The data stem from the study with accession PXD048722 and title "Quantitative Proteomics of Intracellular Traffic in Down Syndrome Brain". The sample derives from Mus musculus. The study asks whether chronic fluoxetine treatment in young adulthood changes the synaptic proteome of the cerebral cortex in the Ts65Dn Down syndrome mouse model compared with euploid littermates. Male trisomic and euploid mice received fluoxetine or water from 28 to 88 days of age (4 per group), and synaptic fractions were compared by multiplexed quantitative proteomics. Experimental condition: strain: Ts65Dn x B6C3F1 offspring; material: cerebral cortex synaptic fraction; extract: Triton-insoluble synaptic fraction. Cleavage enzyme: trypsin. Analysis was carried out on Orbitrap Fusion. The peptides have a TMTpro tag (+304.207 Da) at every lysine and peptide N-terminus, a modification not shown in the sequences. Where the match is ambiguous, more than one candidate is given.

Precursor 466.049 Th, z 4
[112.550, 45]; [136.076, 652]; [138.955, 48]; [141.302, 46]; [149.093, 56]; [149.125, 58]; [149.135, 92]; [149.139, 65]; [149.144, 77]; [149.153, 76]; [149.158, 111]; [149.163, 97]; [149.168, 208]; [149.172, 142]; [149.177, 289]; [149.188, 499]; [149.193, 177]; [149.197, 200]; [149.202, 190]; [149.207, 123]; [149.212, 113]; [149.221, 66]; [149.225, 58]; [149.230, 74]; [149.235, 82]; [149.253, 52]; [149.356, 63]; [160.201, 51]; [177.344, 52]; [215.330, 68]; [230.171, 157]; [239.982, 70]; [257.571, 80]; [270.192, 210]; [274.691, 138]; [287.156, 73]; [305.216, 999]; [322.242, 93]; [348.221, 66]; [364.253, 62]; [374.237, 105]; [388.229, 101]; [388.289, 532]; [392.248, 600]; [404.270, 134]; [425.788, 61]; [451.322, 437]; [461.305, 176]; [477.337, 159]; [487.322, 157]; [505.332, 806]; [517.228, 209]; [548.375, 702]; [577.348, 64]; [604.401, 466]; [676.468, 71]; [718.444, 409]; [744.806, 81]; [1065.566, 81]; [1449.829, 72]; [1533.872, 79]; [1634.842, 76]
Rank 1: SIVNYKPK [almost certain]
Modifications: only the fixed ones
Elemental formula: C68[13C]21H148N14[15N]6O21
Matched intensity: 49%
Cleavages seen: 6 of 7
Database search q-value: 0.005
From protein: Alpha-actinin-1 (Actn1, Q7TPR4)
Taxon: Mus musculus
Observed mass: 1860.167 Da
Order not fixed by the main ion series: Y5-K6
Peak identities:
imm. Y	136.076
y2^2	274.691
cleaved tag	305.216
a1	364.253
b1	392.248
y1	451.322
a2	477.337
b2-H2O	487.322
b2	505.332
y2	548.375
b3	604.401
b4	718.444